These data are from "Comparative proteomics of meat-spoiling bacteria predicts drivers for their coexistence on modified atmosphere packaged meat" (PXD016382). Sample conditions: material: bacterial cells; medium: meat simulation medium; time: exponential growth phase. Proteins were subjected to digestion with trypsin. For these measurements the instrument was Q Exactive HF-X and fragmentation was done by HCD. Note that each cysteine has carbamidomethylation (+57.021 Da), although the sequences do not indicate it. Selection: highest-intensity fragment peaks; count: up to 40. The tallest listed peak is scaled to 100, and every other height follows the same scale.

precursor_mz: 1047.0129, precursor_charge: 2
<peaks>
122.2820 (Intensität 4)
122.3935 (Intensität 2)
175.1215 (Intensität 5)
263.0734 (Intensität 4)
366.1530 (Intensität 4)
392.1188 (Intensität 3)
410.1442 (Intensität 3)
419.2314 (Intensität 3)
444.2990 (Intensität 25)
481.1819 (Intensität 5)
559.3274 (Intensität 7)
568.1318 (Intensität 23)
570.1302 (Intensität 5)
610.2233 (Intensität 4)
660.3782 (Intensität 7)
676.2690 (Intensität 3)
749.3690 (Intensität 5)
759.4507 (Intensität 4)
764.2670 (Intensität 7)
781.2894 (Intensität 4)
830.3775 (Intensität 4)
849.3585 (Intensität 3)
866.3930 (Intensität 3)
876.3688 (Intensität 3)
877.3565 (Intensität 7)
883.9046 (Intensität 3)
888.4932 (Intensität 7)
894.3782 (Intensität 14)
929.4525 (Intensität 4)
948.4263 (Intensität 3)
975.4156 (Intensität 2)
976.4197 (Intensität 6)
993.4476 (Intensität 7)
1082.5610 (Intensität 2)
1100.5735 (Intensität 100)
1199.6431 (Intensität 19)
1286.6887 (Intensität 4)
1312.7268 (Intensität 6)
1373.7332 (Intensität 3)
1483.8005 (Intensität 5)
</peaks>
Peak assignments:
y1	175.1215
M(+15.99)D internal	263.0734
b3	366.1530
M(+15.99)DE internal	392.1188
FM(+15.99)D internal	410.1442
y4	444.2990
b4	481.1819
y5	559.3274
b5	610.2233
y6	660.3782
y7	759.4507
b7-NH3	764.2670
b7	781.2894
b8-CH4SO	830.3775
b8-H2O	876.3688
b8-NH3	877.3565
y8	888.4932
b8	894.3782
b9-CH4SO	929.4525
b9-NH3	976.4197
b9	993.4476
y10-H2O	1082.5610
y10	1100.5735
y11	1199.6431
y12	1312.7268
y14	1483.8005
Best candidate: AFM(+15.99)DEGNLVPDEVTN(+0.98)GIVR, 99%
Mods: oxidation on M3 and deamidation on N15 | Elemental formula: C89H141N23O33S | Bond coverage: 12 of 18 | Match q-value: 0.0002 | Protein: Adenylate kinase (adk, A0A1D2KD15) | Location: 51-69 | Residues the ladder does not order: A1-M3, G6-N7, P10-D11, G16-V18